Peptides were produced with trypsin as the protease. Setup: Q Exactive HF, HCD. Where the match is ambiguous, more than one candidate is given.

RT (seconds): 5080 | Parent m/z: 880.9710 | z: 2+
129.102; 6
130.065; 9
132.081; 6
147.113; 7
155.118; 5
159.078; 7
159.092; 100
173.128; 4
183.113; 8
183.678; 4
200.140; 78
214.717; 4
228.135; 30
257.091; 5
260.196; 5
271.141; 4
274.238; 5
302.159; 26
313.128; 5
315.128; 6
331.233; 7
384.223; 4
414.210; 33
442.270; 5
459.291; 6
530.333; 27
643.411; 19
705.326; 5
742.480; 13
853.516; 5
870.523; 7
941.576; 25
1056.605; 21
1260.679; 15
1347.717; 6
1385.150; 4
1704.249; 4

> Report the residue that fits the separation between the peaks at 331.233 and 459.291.
Between the peaks lies a gap of 128.058, matching glutamine (Q), for which the residue mass is 128.059.

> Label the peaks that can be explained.
147.11 → y1+ +K
260.20 → y2+ +L
331.23 → y3+ +A
459.29 → y4+ +Q
530.33 → y5+ +A
643.41 → y6+ +I
742.48 → y7+ +V
941.58 → y9+ +AQ
1056.61 → y10+ +D
1260.68 → y12+ +GF
1347.72 → y13+ +S
228.14 → b2+ +NL
414.21 → b3+ +W
705.33 → b6+ +SGF
129.10 → y1-H2O+
442.27 → y4-NH3+
853.52 → y8-NH3+
200.14 → a2+
271.14 → int. AQA
315.13 → int. DAQ
384.22 → int. IAQA
159.09 → imm. W

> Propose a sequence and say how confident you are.
1) NLWSGFDAQVIAQALK	0.99

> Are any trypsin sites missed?
No, none.

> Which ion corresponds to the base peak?
The peak at m/z 159.092 is imm. W: the immonium ion of tryptophan.

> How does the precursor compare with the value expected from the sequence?
Error +1.0 ppm vs. calculated m/z 880.9701.

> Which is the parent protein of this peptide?
12S seed storage protein CRC (CRC, Q96318), residues 267 to 282; the same sequence is also encoded elsewhere (other genes: 2).